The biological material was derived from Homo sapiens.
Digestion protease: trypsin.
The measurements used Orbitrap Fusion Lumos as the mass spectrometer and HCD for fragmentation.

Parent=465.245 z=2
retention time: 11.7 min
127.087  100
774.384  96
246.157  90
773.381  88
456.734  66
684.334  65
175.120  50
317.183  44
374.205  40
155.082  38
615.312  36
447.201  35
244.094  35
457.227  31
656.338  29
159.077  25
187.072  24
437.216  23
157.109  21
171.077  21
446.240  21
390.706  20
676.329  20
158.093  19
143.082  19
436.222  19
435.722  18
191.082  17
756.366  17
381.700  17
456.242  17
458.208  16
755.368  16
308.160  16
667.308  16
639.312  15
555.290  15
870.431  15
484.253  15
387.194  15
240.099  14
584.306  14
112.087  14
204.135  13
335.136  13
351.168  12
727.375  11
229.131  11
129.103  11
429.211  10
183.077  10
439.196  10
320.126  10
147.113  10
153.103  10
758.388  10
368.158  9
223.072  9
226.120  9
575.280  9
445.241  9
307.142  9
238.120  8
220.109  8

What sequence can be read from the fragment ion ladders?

Precursor m/z = 465.245, charge = 2+, neutral mass = 928.475 Da.

y series | from C-terminus | start H2O + H+ (19.018):
y1 175.120: +156.102 = R
y2 246.157: +71.037 = A
y4 446.240: +200.083 = perhaps A + E (order unknown)
y5 575.280: +129.040 = E
y6 676.329: +101.049 = T
y7 773.381: +97.052 = P
From the last y ion up to MH+: 156.10 = R

b series, N-terminal end first, starting from the mass of a proton (1.007):
b? 484.253: +483.246 = a gap (residues unknown)
b? 555.290: +71.037 = A
b? 684.334: +129.044 = E
b? 755.368: +71.034 = A
Last b ion to whole peptide (MH+, less water): 156.10 = R

Calculated mass 928.473 Da; matched peptide RPTEAEAR.

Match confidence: high, 99%
Peak labels:
m/z 112.087: R-NH3 immonium
m/z 157.109: y1-H2O
m/z 158.093: y1-NH3
m/z 175.120: y1
m/z 229.131: y2-NH3
m/z 246.157: y2
m/z 387.194: y7 2+
m/z 429.211: y4-NH3
m/z 446.240: y4
m/z 456.242: precursor-H2O 2+
m/z 456.734: precursor-NH3 2+
m/z 484.253: b4
m/z 555.290: b5
m/z 575.280: y5
m/z 656.338: a6
m/z 667.308: b6-NH3
m/z 676.329: y6
m/z 684.334: b6
m/z 727.375: a7
m/z 755.368: b7
m/z 773.381: y7